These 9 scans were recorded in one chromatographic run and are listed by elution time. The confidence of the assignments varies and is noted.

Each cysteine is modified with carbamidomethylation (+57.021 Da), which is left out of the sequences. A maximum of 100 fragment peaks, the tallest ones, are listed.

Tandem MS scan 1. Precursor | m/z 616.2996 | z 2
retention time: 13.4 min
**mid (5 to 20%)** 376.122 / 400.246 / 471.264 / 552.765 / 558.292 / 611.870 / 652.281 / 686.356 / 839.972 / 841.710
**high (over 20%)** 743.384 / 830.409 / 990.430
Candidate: GAICSGAGSAPAGR
Probability: 0.90
Runners-up: none in contention
Labelled peaks:
- y10, 830.409
- y11, 990.430
- y9, 743.384
- y6, 558.292
- y5, 471.264
- y8, 686.356

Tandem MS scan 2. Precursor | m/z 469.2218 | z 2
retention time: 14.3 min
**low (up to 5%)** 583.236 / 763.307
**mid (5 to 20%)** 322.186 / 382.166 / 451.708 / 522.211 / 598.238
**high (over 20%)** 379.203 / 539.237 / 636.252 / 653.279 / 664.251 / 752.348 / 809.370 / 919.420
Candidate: QGVNCGFR
Probability: 0.99
Runners-up: none in contention
Labelled peaks:
- y5, 653.279
- y4, 539.237
- y7, 809.370
- y5-17, 636.252
- y3, 379.203
- y6, 752.348
- b6-18, 598.238
- y2, 322.186
- b4-17, 382.166
- y4-17, 522.211

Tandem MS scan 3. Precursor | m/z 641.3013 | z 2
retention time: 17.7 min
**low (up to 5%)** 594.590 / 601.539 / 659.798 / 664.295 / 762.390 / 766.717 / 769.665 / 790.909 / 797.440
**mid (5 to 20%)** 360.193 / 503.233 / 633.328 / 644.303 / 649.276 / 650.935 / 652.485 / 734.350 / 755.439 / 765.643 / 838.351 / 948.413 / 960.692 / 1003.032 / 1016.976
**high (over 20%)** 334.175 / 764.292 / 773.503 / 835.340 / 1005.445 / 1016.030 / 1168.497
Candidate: IYGLADCEQGR
Probability: 0.99
Runners-up: none in contention
Labelled peaks:
- y9, 1005.445
- y7, 835.340
- y10, 1168.497
- y6, 764.292
- b3, 334.175
- y5, 649.276
- y8, 948.413
- b6, 633.328
- y3, 360.193
- y9^2, 503.233

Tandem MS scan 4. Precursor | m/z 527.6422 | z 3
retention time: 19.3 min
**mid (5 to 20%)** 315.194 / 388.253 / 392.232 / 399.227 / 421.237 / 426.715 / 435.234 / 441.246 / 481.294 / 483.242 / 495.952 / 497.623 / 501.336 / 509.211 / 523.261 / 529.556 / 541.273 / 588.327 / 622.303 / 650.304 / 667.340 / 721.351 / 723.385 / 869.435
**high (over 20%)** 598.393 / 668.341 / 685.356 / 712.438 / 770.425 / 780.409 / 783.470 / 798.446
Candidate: QKELEGIANPILQK
Probability: 0.90
Runners-up: none in contention
Labelled peaks:
- y5, 598.393
- y6, 712.438
- b7, 798.446
- y7, 783.470
- b6, 685.356
- y3, 388.253
- b6-18, 667.340
- y7^2, 392.232
- b8^2, 435.234
- b11-18^2, 588.327
- y4, 501.336

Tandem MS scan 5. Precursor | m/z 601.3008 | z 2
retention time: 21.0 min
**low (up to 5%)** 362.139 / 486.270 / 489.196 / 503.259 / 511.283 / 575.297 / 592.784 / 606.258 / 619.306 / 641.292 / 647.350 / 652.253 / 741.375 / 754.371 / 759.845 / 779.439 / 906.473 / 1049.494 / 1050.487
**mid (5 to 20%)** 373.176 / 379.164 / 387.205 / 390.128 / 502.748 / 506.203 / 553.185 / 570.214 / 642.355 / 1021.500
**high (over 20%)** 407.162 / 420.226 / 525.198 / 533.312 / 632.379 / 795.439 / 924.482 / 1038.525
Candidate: YNEYVLCLK
Probability: 0.99
Runners-up: none in contention
Labelled peaks:
- y7, 924.482
- y5, 632.379
- y6, 795.439
- y4, 533.312
- y8, 1038.525
- y3, 420.226
- b3-17, 390.128
- b4, 570.214
- y8-17, 1021.500
- a3, 379.164
- LCL internal, 387.205
- parent-17^2, 592.784
- y7-18, 906.473
- VLCL internal, 486.270
- b5-17, 652.253

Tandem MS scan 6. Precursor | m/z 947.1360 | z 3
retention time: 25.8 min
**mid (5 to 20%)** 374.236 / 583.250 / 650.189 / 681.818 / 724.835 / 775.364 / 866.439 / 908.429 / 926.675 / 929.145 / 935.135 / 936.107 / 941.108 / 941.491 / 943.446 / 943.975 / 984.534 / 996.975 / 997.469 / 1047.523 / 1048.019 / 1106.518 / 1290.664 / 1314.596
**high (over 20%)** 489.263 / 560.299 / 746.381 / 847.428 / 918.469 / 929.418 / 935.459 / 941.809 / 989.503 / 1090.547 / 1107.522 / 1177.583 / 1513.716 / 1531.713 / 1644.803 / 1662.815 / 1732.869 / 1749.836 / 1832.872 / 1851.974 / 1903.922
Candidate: VLSDWDKDFPGTSTISTAATWADQVK
Probability: 0.90
Runners-up: none in contention
Labelled peaks:
- y11, 1177.583
- b14-18, 1531.713
- y8, 918.469
- y7, 847.428
- b15-18, 1644.803
- y10, 1090.547
- b18-18, 1903.922
- y9, 989.503
- y6, 746.381
- b17-18, 1832.872
- b15, 1662.815
- b16, 1749.836
- y4, 489.263
- y5, 560.299
- b9 isotope, 1107.522
- b9, 1106.518
- b19^2 isotope, 997.469
- b20^2 isotope, 1048.019
- b19^2, 996.975
- b14^2, 775.364
- y3, 374.236
- y12, 1290.664
- b13^2, 724.835
- b20^2, 1047.523

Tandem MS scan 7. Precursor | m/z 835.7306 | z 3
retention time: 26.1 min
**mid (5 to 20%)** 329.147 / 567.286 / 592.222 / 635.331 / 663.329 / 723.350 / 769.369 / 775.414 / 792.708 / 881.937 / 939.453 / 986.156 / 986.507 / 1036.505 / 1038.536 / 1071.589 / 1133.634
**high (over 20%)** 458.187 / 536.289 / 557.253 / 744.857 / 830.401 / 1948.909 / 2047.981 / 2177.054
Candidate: (+42.01)-SAQEVADAFVKHYYTTFDTNR
Probability: 0.90
Runners-up: none in contention
Labelled peaks:
- y16, 1948.909
- y17, 2047.981
- y18, 2177.054
- b4, 458.187
- b5, 557.253
- b13^2, 744.857
- y14^2, 881.937
- b12^2, 663.329
- y15^2, 939.453
- y11^2, 723.350
- b3, 329.147

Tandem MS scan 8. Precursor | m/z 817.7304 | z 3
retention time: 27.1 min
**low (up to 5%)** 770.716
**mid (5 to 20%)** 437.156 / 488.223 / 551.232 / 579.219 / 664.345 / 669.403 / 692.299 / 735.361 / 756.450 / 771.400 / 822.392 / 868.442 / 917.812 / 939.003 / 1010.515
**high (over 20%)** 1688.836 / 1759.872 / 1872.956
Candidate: AACEFLAPDFGDDDRALLDALR
Probability: 0.60
Runners-up: none in contention
Labelled peaks:
- y15, 1688.836
- y17, 1872.956
- y16, 1759.872
- y18^2, 1010.515

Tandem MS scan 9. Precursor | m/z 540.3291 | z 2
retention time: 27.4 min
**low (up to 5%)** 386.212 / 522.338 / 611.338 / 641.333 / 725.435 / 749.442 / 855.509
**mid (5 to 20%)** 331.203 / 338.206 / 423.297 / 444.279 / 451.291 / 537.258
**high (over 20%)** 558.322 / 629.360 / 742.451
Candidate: (-17.03)-QLLLANISPK
Probability: 0.99
Runners-up: none in contention
Labelled peaks:
- y6, 629.360
- y7, 742.451
- y5, 558.322
- b4, 451.291
- y3, 331.203
- a4, 423.297
- y4, 444.279
- b3, 338.206
- b5, 522.338
- b7, 749.442

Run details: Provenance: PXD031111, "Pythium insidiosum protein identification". Organism(s): Pythium sp. PV So7. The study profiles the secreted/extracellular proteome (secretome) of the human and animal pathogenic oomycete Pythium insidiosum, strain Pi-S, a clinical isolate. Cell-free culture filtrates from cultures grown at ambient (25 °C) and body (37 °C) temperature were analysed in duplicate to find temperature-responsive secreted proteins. Experimental condition: strain: Pi-S; material: cell-free culture filtrate; medium: Sabouraud dextrose broth; time: 7 days; treatment: 25 °C (ambient temperature). Digestion: trypsin. Recorded on Bruker Daltonics micrOTOF series.